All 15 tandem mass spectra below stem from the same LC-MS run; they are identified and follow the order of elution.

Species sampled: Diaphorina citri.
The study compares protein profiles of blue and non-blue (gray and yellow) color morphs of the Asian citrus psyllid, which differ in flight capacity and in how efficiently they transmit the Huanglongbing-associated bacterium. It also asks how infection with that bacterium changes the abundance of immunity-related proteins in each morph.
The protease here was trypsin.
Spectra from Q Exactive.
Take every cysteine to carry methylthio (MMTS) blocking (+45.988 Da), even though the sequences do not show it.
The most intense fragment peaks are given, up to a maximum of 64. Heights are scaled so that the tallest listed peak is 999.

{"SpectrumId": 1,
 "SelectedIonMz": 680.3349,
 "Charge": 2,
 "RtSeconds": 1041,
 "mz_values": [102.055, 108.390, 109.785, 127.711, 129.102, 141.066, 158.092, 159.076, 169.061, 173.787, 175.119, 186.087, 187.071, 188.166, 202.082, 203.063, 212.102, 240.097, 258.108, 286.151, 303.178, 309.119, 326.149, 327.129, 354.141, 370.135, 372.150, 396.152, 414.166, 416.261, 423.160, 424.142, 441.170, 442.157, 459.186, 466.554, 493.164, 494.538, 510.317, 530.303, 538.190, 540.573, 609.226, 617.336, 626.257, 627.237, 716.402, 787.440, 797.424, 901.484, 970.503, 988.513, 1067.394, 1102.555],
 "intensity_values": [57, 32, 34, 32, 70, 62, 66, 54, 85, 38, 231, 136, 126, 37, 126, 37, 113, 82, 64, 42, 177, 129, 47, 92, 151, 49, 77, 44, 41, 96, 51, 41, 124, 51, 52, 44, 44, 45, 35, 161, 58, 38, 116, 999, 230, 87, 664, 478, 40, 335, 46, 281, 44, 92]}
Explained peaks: [(617.34, "y5"), (716.40, "y6"), (787.44, "y7"), (901.48, "y8"), (988.51, "y9"), (175.12, "y1"), (626.26, "b7-H2O"), (303.18, "y2"), (530.30, "y4"), (354.14, "b4-H2O"), (186.09, "internal-AN"), (202.08, "internal-NS"), (187.07, "b2"), (441.17, "b5-H2O"), (416.26, "y3"), (1102.56, "y10"), (627.24, "b7-NH3"), (169.06, "b2-H2O"), (240.10, "b3-H2O"), (372.15, "b4"), (158.09, "y1-NH3"), (258.11, "b3"), (102.06, "a1"), (159.08, "a2"), (459.19, "b5"), (442.16, "b5-NH3"), (970.50, "y9-H2O"), (286.15, "y2-NH3")]
Call: EGANSNAVSNLQR
Confidence: 99%
Molecular formula: C53H90N20O22
Error: +1.0 ppm
Explained intensity: 79%
Bonds covered: 11 of 12
Species: Diaphorina citri

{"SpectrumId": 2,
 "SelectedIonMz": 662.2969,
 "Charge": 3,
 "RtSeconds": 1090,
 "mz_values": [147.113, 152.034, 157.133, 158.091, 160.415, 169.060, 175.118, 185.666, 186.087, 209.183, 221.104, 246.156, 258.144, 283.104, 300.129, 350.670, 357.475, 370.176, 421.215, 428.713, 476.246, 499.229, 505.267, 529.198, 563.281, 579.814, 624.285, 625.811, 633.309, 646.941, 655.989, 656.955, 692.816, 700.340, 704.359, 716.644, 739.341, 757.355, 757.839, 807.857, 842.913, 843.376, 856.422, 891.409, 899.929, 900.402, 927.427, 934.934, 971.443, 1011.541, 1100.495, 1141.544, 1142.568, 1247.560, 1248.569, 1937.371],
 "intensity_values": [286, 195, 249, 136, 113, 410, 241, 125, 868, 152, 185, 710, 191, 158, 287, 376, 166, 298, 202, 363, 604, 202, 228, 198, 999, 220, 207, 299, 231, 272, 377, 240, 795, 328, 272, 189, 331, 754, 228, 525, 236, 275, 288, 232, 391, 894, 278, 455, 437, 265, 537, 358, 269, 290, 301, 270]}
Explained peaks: [(563.28, "y5"), (900.40, "y16(2+)"), (186.09, "b2"), (692.82, "y12(2+)"), (757.36, "y7"), (246.16, "y2"), (476.25, "y4"), (1100.50, "y10"), (807.86, "y14(2+)"), (971.44, "y9"), (169.06, "b2-NH3"), (350.67, "y6(2+)"), (428.71, "y8(2+)"), (739.34, "y7-H2O"), (700.34, "y6"), (1248.57, "y11+i"), (370.18, "y7-H2O(2+)"), (1247.56, "y11"), (856.42, "y8"), (300.13, "b3"), (843.38, "y15(2+)"), (175.12, "y1"), (624.29, "y11(2+)"), (283.10, "b3-NH3"), (158.09, "a2")]
Call: GQNATEHFEDVGHSTEAR
Confidence: 99%
Molecular formula: C81H121N27O32
Error: +0.9 ppm
Explained intensity: 60%
Bonds covered: 14 of 17
Species: Diaphorina citri

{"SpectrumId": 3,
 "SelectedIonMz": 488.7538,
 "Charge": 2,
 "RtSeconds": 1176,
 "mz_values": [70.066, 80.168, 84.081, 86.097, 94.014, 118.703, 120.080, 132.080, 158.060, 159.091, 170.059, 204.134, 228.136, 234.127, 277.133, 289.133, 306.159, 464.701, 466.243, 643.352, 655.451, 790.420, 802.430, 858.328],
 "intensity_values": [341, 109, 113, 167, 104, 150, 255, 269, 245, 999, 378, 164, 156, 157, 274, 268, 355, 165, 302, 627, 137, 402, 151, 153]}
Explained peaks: [(159.09, "imm W"), (643.35, "y6"), (790.42, "y7"), (306.16, "a2"), (70.07, "imm P"), (120.08, "imm F"), (204.13, "y2"), (84.08, "imm K-NH3")]
Call: WFGERPGK
Confidence: 90%
Molecular formula: C46H65N13O11
Error: +0.4 ppm
Explained intensity: 51%
Bonds covered: 3 of 7
Species: Diaphorina citri

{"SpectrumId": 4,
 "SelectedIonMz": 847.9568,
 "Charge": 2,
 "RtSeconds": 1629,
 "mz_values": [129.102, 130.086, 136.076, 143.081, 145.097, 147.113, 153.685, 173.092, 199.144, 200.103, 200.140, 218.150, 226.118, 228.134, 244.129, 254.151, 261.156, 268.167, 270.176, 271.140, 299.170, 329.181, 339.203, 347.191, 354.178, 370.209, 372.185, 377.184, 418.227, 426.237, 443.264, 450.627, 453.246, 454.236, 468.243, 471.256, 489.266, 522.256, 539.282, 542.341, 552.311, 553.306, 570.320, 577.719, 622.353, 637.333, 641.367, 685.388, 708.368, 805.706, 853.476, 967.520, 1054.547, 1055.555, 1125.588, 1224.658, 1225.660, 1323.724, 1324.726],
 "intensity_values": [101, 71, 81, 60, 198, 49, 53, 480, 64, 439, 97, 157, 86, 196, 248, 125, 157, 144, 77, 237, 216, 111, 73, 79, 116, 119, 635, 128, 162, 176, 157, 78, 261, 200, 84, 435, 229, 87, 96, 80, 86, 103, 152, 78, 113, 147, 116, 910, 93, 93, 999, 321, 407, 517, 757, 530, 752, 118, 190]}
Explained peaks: [(853.48, "y9"), (685.39, "y7"), (1125.59, "y12"), (1225.66, "y13+i"), (372.19, "b4"), (1224.66, "y13"), (1055.56, "y11+i"), (173.09, "b2"), (200.10, "internal-AQ"), (471.26, "b5"), (1054.55, "y11"), (967.52, "y10"), (453.25, "b5-H2O"), (244.13, "b3"), (271.14, "internal-AAQ"), (489.27, "y5"), (299.17, "internal-AQV"), (145.10, "a2"), (228.13, "internal-QV"), (1324.73, "y14+i"), (418.23, "y4"), (443.26, "a5"), (218.15, "y2"), (570.32, "b6"), (268.17, "internal-APV"), (370.21, "internal-AAQV"), (1323.72, "y14"), (354.18, "b4-H2O"), (641.37, "b7"), (329.18, "y3-H2O"), (129.10, "y1-H2O"), (200.14, "y2-H2O"), (539.28, "internal-PVAAEA"), (226.12, "b3-H2O"), (552.31, "b6-H2O"), (468.24, "internal-PVAAE"), (347.19, "y3"), (339.20, "internal-APVA"), (130.09, "y1-NH3"), (199.14, "internal-VV"), (143.08, "internal-AA"), (147.11, "y1")]
Call: TAAQVVASNPAPVAAEAK
Confidence: 99%
Molecular formula: C73H123N21O25
Error: -0.5 ppm
Explained intensity: 86%
Bonds covered: 14 of 17
Species: Diaphorina citri

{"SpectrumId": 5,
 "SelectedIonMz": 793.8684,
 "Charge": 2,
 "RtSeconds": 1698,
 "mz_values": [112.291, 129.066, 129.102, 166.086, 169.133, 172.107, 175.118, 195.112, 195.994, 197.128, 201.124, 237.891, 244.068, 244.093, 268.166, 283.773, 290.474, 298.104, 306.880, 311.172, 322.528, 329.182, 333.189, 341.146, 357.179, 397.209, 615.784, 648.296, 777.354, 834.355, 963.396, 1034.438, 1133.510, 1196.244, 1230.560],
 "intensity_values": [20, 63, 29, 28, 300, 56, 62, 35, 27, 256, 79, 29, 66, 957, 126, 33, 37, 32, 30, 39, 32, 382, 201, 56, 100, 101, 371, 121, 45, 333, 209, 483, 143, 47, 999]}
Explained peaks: [(1230.56, "y12"), (244.09, "b3"), (1034.44, "y10"), (329.18, "a4"), (615.78, "y12(2+)"), (834.36, "y8"), (169.13, "internal-PV-CO"), (197.13, "internal-PV"), (963.40, "y9"), (333.19, "y3"), (1133.51, "y11"), (268.17, "internal-PVA"), (648.30, "y6"), (397.21, "internal-PVAE"), (357.18, "b4"), (129.07, "b2"), (175.12, "y1")]
Call: AGDIPVAEGEAEDASR
Confidence: 99%
Molecular formula: C64H103N19O28
Error: +0.2 ppm
Explained intensity: 88%
Bonds covered: 10 of 15
Species: Diaphorina citri

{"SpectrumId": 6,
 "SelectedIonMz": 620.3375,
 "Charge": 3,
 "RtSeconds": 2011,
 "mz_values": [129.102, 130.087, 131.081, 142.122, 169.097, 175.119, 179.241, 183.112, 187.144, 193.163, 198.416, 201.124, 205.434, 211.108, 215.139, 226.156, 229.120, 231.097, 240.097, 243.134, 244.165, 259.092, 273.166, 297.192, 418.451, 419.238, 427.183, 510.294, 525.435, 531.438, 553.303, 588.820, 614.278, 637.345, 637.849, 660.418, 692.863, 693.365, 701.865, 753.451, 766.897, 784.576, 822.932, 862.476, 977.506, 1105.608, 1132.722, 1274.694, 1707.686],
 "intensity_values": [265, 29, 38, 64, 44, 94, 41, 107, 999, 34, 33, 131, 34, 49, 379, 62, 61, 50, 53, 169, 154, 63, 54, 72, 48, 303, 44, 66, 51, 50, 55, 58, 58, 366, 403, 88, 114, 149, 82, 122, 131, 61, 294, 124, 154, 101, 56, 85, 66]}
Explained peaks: [(187.14, "a2"), (637.85, "y11(2+)+i"), (215.14, "b2"), (637.35, "y11(2+)"), (419.24, "y3"), (822.93, "y14(2+)"), (243.13, "internal-IE"), (977.51, "y8"), (693.37, "y12-H2O(2+)+i"), (201.12, "internal-DI-CO"), (862.48, "y7"), (692.86, "y12-H2O(2+)"), (1105.61, "y9"), (175.12, "y1"), (660.42, "y5"), (701.87, "y12(2+)"), (297.19, "internal-PAK"), (259.09, "internal-EE"), (226.16, "internal-KP"), (229.12, "internal-DI"), (614.28, "internal-PAKDSD"), (588.82, "y10(2+)"), (553.30, "y9(2+)"), (231.10, "internal-EE-CO"), (169.10, "internal-PA"), (427.18, "internal-EEPA")]
Call: TIIEEPAKDSDIKPFR
Confidence: 99%
Molecular formula: C83H135N21O27
Error: +3.8 ppm
Explained intensity: 73%
Bonds covered: 10 of 15

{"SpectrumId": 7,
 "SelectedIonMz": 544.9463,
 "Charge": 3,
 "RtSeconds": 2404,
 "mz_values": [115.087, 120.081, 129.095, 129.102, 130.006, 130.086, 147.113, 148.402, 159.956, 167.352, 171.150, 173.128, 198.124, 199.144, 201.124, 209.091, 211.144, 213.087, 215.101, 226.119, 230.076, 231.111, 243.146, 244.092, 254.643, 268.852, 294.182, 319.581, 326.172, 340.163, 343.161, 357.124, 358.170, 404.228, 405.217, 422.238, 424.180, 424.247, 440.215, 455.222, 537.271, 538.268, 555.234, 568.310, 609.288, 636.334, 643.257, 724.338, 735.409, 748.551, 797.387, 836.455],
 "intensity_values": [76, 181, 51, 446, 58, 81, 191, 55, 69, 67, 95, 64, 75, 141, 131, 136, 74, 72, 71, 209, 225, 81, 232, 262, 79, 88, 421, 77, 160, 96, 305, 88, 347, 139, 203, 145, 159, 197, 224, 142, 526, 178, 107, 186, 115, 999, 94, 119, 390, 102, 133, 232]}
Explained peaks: [(636.33, "y5"), (537.27, "y4"), (129.10, "y1-H2O"), (294.18, "y2"), (735.41, "y6"), (358.17, "b3"), (343.16, "internal-LND"), (244.09, "internal-DQ"), (836.46, "y7"), (243.15, "b2"), (230.08, "internal-ND"), (440.22, "internal-DPLN"), (226.12, "b2-NH3"), (405.22, "y3-NH3"), (147.11, "y1"), (568.31, "b5"), (120.08, "imm F"), (326.17, "internal-DPL"), (422.24, "y3"), (455.22, "b4"), (199.14, "internal-VV"), (404.23, "y3-H2O"), (797.39, "b7"), (201.12, "internal-TV"), (340.16, "b3-H2O"), (171.15, "internal-VV-CO"), (130.09, "y1-NH3"), (211.14, "internal-PL"), (213.09, "internal-DP"), (215.10, "internal-VD"), (173.13, "internal-TV-CO")]
Call: NKDPLNDTVVDQFK
Confidence: 99%
Molecular formula: C71H113N19O25
Error: +1.0 ppm
Explained intensity: 77%
Bonds covered: 11 of 13
Species: Diaphorina citri

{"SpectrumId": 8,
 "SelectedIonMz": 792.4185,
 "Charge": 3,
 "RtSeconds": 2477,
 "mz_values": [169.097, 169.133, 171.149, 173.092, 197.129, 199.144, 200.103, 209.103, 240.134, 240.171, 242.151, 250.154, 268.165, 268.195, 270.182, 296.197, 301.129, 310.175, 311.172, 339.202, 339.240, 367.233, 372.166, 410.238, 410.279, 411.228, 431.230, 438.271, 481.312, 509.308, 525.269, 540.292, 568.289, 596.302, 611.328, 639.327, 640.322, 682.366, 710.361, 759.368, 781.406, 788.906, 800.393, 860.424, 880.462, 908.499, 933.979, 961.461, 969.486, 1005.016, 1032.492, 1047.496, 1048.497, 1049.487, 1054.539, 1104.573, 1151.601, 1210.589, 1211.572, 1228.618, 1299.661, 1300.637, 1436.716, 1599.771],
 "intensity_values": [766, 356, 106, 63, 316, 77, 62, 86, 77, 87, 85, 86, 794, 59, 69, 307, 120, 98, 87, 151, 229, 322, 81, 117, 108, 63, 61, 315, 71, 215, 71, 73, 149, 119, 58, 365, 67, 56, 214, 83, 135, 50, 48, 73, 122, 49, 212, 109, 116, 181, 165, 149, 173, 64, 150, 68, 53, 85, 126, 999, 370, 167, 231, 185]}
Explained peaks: [(1228.62, "y11"), (268.17, "b3"), (169.10, "b2"), (1299.66, "y12"), (639.33, "internal-PAVYHA"), (169.13, "internal-PV-CO"), (367.23, "b4"), (197.13, "internal-PV"), (438.27, "b5"), (296.20, "internal-PVV"), (1436.72, "y13"), (339.24, "a4"), (509.31, "b6"), (933.98, "y17(2+)"), (1599.77, "y14"), (1005.02, "y19(2+)"), (1032.49, "y9"), (339.20, "internal-VAAP"), (1054.54, "y20(2+)"), (568.29, "internal-PAVYH"), (301.13, "internal-YH"), (596.30, "y5"), (969.49, "y18(2+)"), (961.46, "y8"), (410.28, "a5"), (171.15, "internal-VV-CO"), (310.18, "y2"), (240.17, "a3"), (311.17, "internal-AAPA"), (250.15, "b3-H2O"), (209.10, "internal-HA"), (242.15, "internal-VAA"), (759.37, "y6"), (372.17, "internal-YHA"), (240.13, "internal-AAP"), (199.14, "internal-VV"), (860.42, "y7"), (525.27, "y4"), (481.31, "a6"), (270.18, "internal-VVA"), (411.23, "y3"), (173.09, "internal-AT"), (431.23, "internal-PAVY"), (800.39, "y14(2+)")]
Call: APVVAAPAVYHAPVATTYANTYK
Confidence: 99%
Molecular formula: C111H167N27O31
Error: +0.6 ppm
Explained intensity: 82%
Bonds covered: 17 of 22
Species: Diaphorina citri

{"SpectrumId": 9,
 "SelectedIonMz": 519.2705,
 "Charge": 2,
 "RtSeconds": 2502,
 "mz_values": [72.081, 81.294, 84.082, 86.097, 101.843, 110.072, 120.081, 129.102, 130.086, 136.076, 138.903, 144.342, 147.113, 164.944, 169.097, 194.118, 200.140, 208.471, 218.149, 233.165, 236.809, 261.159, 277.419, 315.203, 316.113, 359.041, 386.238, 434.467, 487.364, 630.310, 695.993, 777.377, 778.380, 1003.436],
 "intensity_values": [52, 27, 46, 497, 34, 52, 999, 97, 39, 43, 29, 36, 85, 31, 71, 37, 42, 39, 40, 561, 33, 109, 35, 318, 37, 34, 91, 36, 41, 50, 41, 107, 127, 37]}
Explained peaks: [(120.08, "imm F"), (233.17, "a2"), (86.10, "imm L/I"), (315.20, "y3"), (261.16, "b2"), (777.38, "y7"), (129.10, "y1-H2O"), (386.24, "y4"), (147.11, "y1"), (169.10, "internal-AP"), (630.31, "y6"), (84.08, "imm K-NH3"), (200.14, "y2-H2O"), (218.15, "y2"), (130.09, "y1-NH3"), (316.11, "internal-DEA")]
Call: FLFDEAPAK
Confidence: 99%
Molecular formula: C50H72N10O14
Error: +3.4 ppm
Explained intensity: 81%
Bonds covered: 6 of 8
Species: Diaphorina citri

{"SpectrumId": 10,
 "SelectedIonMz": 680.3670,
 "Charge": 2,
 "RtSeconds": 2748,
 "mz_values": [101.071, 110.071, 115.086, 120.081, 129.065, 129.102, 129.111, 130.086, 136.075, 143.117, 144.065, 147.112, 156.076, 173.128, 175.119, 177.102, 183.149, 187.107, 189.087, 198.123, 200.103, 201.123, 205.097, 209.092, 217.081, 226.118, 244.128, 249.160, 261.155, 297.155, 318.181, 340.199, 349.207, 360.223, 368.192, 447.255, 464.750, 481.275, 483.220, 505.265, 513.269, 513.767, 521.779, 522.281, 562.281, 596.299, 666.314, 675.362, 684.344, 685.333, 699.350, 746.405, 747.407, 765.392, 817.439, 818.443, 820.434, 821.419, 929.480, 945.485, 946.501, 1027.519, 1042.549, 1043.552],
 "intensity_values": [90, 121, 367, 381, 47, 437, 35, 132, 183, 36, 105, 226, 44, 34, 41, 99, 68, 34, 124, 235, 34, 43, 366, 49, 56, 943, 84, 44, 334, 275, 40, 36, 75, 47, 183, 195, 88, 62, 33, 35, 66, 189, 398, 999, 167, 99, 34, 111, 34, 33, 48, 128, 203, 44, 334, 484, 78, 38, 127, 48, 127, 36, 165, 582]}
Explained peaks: [(129.10, "y1-H2O"), (521.78, "y10(2+)"), (120.08, "imm F"), (205.10, "b2"), (261.16, "y2"), (817.44, "y8"), (297.16, "internal-PQA"), (147.11, "y1"), (447.26, "y4"), (368.19, "internal-PQAA"), (562.28, "y5"), (1042.55, "y10"), (130.09, "y1-NH3"), (746.41, "y7"), (675.36, "y6"), (596.30, "internal-PQAAID"), (177.10, "a2"), (101.07, "imm Q"), (244.13, "y2-NH3"), (513.27, "y10-NH3(2+)"), (481.28, "internal-PQAAI"), (360.22, "y3"), (318.18, "b3")]
Call: FGIPQAAIDSVNK
Confidence: 99%
Molecular formula: C61H98N16O19
Error: +0.0 ppm
Explained intensity: 42%
Bonds covered: 10 of 12
Species: Diaphorina citri

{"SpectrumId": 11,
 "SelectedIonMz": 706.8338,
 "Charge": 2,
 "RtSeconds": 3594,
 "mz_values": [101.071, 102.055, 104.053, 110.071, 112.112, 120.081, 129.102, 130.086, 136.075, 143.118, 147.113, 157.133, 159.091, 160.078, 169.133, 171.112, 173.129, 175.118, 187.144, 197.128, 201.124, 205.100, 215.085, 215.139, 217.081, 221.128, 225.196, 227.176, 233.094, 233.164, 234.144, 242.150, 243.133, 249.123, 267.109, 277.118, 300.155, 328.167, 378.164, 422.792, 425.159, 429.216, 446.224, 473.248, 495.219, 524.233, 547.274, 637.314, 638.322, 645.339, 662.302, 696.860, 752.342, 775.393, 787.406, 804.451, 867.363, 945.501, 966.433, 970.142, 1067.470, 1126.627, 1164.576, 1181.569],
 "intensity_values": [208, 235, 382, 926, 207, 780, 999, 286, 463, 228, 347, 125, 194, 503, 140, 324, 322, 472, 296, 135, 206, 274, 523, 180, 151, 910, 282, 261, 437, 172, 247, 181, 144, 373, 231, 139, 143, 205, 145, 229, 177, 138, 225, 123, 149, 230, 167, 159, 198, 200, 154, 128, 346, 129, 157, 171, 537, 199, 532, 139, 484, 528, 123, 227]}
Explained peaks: [(867.36, "y7"), (966.43, "y8"), (215.09, "b2-H2O"), (1067.47, "y9"), (175.12, "y1"), (233.09, "b2"), (104.05, "imm M"), (752.34, "y6"), (205.10, "a2"), (524.23, "y4"), (328.17, "b3-H2O"), (425.16, "y3"), (637.31, "y5"), (429.22, "b4-H2O")]
Call: MTLTVDDIVCTR
Confidence: 99%
Molecular formula: C57H101N15O20S3
Error: +1.5 ppm
Explained intensity: 26%
Bonds covered: 9 of 11
Species: Diaphorina citri

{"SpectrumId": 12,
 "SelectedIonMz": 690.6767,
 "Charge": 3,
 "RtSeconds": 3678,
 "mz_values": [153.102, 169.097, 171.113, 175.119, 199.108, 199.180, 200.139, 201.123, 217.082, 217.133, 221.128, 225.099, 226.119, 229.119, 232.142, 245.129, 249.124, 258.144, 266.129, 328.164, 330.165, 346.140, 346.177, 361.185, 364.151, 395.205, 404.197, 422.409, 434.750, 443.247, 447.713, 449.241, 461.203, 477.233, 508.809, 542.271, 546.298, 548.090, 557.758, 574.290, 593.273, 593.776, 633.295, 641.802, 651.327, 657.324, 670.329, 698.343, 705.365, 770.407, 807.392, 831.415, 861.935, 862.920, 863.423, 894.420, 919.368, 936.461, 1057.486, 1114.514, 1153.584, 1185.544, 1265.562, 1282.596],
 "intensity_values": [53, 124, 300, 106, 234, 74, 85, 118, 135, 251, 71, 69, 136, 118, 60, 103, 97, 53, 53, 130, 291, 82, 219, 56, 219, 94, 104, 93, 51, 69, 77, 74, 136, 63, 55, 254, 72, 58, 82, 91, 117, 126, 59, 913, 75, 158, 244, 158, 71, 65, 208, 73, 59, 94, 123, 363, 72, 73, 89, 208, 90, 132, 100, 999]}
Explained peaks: [(1282.60, "y11"), (641.80, "y11(2+)"), (894.42, "y7"), (171.11, "a2"), (330.17, "internal-TDL"), (542.27, "y4"), (217.13, "internal-PF-CO"), (670.33, "y5"), (199.11, "b2"), (364.15, "internal-FTD"), (346.18, "b3"), (807.39, "y6"), (1114.51, "y9"), (698.34, "y12(2+)"), (657.32, "b6-H2O"), (461.20, "internal-PFTD"), (226.12, "internal-PAG"), (217.08, "internal-TD"), (1185.54, "y10"), (328.16, "b3-H2O"), (593.78, "y10(2+)+i"), (169.10, "internal-PA"), (863.42, "y15(2+)+i"), (229.12, "internal-DL"), (201.12, "internal-DL-CO"), (593.27, "y10(2+)"), (175.12, "y1"), (404.20, "y6(2+)"), (245.13, "internal-PF"), (1265.56, "y11-NH3"), (249.12, "internal-FT"), (395.21, "y3"), (862.92, "y15(2+)"), (574.29, "internal-PFTDL"), (1057.49, "y8"), (346.14, "internal-FTD-H2O"), (557.76, "y9(2+)"), (447.71, "y7(2+)"), (936.46, "y16(2+)"), (221.13, "internal-FT-CO"), (443.25, "internal-TDLL"), (225.10, "internal-SH"), (770.41, "b7-H2O"), (477.23, "internal-FTDL"), (232.14, "y2"), (633.30, "y11-NH3(2+)")]
Call: TPFTDLLPAGYSHQFYGR
Confidence: 99%
Molecular formula: C97H136N24O27
Error: +3.7 ppm
Explained intensity: 87%
Bonds covered: 14 of 17
Species: Diaphorina citri

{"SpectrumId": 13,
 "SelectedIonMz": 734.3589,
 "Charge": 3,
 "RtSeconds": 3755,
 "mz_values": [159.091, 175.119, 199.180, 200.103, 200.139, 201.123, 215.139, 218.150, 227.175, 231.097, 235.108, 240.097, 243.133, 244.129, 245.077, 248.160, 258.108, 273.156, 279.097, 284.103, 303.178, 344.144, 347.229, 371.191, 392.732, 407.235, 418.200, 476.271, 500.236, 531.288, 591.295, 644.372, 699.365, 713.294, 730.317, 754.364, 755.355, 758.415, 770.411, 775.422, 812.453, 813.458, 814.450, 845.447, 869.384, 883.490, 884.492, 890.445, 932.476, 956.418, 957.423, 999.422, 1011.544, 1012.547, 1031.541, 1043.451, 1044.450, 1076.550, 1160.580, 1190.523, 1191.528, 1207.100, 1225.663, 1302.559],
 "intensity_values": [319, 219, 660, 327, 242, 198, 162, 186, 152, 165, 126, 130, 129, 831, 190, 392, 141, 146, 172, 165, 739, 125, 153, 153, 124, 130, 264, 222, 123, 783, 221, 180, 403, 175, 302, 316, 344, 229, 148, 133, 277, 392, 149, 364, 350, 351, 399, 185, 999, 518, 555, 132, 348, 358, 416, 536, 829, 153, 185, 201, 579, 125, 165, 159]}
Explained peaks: [(957.42, "y8+i"), (1043.45, "y9"), (956.42, "y8"), (699.37, "b6"), (248.16, "y2"), (1012.55, "b9+i"), (883.49, "b8"), (869.38, "y7"), (1011.54, "b9"), (754.36, "y6"), (812.45, "b7"), (200.14, "b2"), (476.27, "y4"), (591.30, "y5"), (1190.52, "y10"), (347.23, "y3"), (371.19, "internal-LEQ"), (344.14, "internal-DEV"), (500.24, "internal-LEQE")]
Call: AKLEQELAQFSSDYDEVTK
Confidence: 99%
Molecular formula: C96H149N23O36
Error: +0.6 ppm
Explained intensity: 31%
Bonds covered: 13 of 18
Species: Diaphorina citri

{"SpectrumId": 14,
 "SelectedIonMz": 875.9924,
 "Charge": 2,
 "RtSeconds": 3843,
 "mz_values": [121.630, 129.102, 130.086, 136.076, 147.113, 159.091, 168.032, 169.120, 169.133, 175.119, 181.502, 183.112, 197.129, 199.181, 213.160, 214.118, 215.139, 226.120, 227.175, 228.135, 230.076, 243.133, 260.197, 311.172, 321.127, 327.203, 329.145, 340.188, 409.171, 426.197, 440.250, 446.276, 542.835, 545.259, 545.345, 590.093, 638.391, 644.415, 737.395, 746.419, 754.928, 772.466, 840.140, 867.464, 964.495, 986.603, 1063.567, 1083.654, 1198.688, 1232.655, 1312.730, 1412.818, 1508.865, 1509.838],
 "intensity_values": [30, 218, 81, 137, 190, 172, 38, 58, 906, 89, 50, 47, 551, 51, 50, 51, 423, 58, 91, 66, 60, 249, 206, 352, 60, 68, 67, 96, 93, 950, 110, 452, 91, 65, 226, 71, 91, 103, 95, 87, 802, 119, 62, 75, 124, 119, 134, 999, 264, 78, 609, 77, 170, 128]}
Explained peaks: [(1083.65, "y9"), (426.20, "internal-PVND"), (169.13, "internal-PV-CO"), (754.93, "y13(2+)"), (1312.73, "y11"), (197.13, "internal-PV"), (446.28, "y3"), (215.14, "a2"), (311.17, "internal-PVN"), (1198.69, "y10"), (243.13, "b2"), (545.35, "y4"), (129.10, "y1-H2O"), (260.20, "y2"), (147.11, "y1"), (159.09, "imm W"), (1508.87, "y13"), (772.47, "y6"), (986.60, "y8"), (440.25, "internal-PTLQ"), (644.42, "y5"), (340.19, "b3"), (638.39, "internal-PTLQVV"), (746.42, "y13-NH3(2+)"), (130.09, "y1-NH3"), (327.20, "internal-QVV"), (329.15, "internal-VND"), (228.14, "internal-QV"), (230.08, "internal-ND"), (214.12, "internal-VN")]
Call: LEPVNDPTLQVVWLK
Confidence: 99%
Molecular formula: C82H131N19O23
Error: +2.1 ppm
Explained intensity: 83%
Bonds covered: 12 of 14
Species: Diaphorina citri

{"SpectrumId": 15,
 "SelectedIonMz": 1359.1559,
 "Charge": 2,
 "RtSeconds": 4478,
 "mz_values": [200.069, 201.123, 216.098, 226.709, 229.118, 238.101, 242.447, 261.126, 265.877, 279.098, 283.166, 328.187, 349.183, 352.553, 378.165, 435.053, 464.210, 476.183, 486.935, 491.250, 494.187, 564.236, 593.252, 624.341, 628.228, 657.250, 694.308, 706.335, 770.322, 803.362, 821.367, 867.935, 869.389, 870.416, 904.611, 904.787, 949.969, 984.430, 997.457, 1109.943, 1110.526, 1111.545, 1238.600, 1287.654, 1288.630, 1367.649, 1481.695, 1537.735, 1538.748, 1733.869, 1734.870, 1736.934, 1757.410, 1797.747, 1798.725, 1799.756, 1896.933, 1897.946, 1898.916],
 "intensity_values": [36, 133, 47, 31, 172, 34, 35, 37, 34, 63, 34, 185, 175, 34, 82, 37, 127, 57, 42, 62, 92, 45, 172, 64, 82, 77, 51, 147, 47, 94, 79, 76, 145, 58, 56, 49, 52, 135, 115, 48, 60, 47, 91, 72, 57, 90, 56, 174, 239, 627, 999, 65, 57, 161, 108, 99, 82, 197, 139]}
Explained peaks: [(1734.87, "y15+i"), (1733.87, "y15"), (1538.75, "y13+i"), (328.19, "b3"), (349.18, "y3"), (1537.74, "y13"), (229.12, "b2"), (593.25, "y5"), (706.34, "y6"), (984.43, "b8"), (201.12, "a2"), (464.21, "y4"), (997.46, "y8"), (803.36, "b7-H2O"), (494.19, "internal-YDSQ"), (1238.60, "y10"), (1367.65, "y11"), (378.17, "internal-VYD"), (1896.93, "y16"), (821.37, "b7"), (279.10, "internal-YD"), (491.25, "b4"), (216.10, "internal-SQ"), (261.13, "internal-YP")]
Call: DIVYDSQYPVGLEQIQYLEDSSR
Confidence: 99%
Molecular formula: C120H181N29O43
Error: +3.8 ppm
Explained intensity: 64%
Bonds covered: 13 of 22
Species: Diaphorina citri